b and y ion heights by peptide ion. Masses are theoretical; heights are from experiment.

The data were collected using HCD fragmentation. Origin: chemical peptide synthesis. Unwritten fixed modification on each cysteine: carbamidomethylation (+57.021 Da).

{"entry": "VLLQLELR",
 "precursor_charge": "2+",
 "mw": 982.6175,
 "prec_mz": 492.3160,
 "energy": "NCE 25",
 "mz": [175.119, 213.160, 288.203, 326.244, 329.698, 386.240, 417.246, 442.782, 454.302, 530.330, 567.386, 658.388, 771.472, 884.556],
 "I": [3, 58, 7, 8, 3, 26, 11, 6, 3, 35, 1, 48, 100, 12],
 "ann": ["y1", "b2", "y2", "b3", "y5²⁺", "y6²⁺", "y3", "y7²⁺", "b4", "y4", "b5", "y5", "y6", "y7"]}

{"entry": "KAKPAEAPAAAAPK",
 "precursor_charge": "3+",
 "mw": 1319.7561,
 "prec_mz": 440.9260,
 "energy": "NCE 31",
 "mz": [147.113, 200.139, 244.166, 313.187, 315.203, 328.234, 348.706, 386.240, 397.232, 432.751, 457.277, 468.269, 496.324, 497.272, 503.788, 528.314, 539.306, 596.838, 625.367, 696.404, 825.446, 896.484, 993.536],
 "I": [5, 6, 43, 100, 10, 4, 16, 9, 6, 4, 24, 6, 3, 16, 5, 35, 1, 2, 71, 30, 3, 1, 2],
 "ann": ["y1", "b2", "y2", "y7²⁺", "y3", "b3", "y8²⁺", "y4", "b8²⁺", "b9²⁺", "y5", "b10²⁺", "b5", "y11²⁺", "b11²⁺", "y6", "b12²⁺", "y13²⁺", "y7", "y8", "y9", "y10", "y11"]}

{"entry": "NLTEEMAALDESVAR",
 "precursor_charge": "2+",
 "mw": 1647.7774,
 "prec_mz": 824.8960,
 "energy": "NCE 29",
 "mz": [175.119, 228.134, 246.156, 329.182, 345.224, 432.257, 458.225, 561.299, 587.267, 676.326, 711.332, 718.308, 789.410, 860.447, 931.484, 1062.525, 1191.567, 1320.610, 1403.636, 1421.658],
 "I": [7, 47, 10, 18, 5, 13, 7, 25, 17, 53, 2, 9, 59, 91, 100, 63, 49, 44, 3, 49],
 "ann": ["y1", "b2", "y2", "b3", "y3", "y4", "b4", "y5", "b5", "y6", "y13²⁺", "b6", "y7", "y8", "y9", "y10", "y11", "y12", "b13", "y13"]}

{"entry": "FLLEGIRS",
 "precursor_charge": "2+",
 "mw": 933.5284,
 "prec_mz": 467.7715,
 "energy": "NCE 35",
 "mz": [261.160, 375.235, 432.257, 561.299, 674.383, 787.467],
 "I": [12, 4, 3, 9, 100, 22],
 "ann": ["b2", "y3", "y4", "y5", "y6", "y7"]}